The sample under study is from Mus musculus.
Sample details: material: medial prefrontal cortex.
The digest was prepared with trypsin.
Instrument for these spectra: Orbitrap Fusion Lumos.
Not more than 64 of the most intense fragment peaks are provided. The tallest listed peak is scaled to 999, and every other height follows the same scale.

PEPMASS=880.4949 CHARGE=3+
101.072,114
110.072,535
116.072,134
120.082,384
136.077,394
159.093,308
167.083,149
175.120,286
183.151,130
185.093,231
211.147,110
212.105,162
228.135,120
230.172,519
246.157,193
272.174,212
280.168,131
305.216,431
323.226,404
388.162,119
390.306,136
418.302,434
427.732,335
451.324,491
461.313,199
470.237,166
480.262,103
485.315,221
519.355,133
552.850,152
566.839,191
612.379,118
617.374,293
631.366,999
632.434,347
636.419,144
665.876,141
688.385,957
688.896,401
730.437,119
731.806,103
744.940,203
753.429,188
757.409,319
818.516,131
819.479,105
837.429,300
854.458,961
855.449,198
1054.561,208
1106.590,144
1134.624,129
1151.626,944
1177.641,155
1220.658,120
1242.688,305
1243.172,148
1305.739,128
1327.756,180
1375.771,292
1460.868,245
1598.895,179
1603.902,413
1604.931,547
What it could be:
1) [+304.2071]-RPALLNYENLPSLPPVWEAR (99%)
PTMs: a TMTpro tag on the N-terminus
Calculated monoisotopic mass: 2638.4556 Da
Precursor mass error: +2.8 ppm
Matched intensity: 48%
Cleavages seen: 11 of 19
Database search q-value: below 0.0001
Source protein: Fibroblast growth factor receptor substrate 2 (Frs2, Q8C180)
Location: 343-362
Stretches of unproven order: P2-N6, S12-L13, P15-E18
Identified fragments:
101.072,114 [unknown]
110.072,535 [unknown]
116.072,134 [unknown]
120.082,384 [unknown]
136.077,394 [imm. Y]
159.093,308 [imm. W]
167.083,149 [PS-H2O internal]
175.120,286 [y1]
183.151,130 [unknown]
185.093,231 [PS internal]
211.147,110 [unknown]
212.105,162 [unknown]
228.135,120 [LN internal]
230.172,519 [unknown]
246.157,193 [y2]
272.174,212 [unknown]
280.168,131 [unknown]
305.216,431 [intact tag]
323.226,404 [unknown]
388.162,119 [unknown]
390.306,136 [unknown]
418.302,434 [unknown]
427.732,335 [y7++]
451.324,491 [unknown]
461.313,199 [b1]
470.237,166 [unknown]
480.262,103 [PPVW internal]
485.315,221 [b6++]
519.355,133 [unknown]
552.850,152 [unknown]
566.839,191 [b7++]
612.379,118 [b3-NH3]
617.374,293 [unknown]
631.366,999 [b8++]
632.434,347 [unknown]
636.419,144 [unknown]
665.876,141 [unknown]
688.385,957 [b9++]
688.896,401 [unknown]
730.437,119 [unknown]
731.806,103 [unknown]
744.940,203 [b10++]
753.429,188 [unknown]
757.409,319 [y6]
818.516,131 [unknown]
819.479,105 [unknown]
837.429,300 [y7-NH3]
854.458,961 [y7]
855.449,198 [unknown]
1054.561,208 [y9]
1106.590,144 [unknown]
1134.624,129 [unknown]
1151.626,944 [y10]
1177.641,155 [unknown]
1220.658,120 [unknown]
1242.688,305 [unknown]
1243.172,148 [unknown]
1305.739,128 [unknown]
1327.756,180 [unknown]
1375.771,292 [b9]
1460.868,245 [unknown]
1598.895,179 [unknown]
1603.902,413 [unknown]
1604.931,547 [unknown]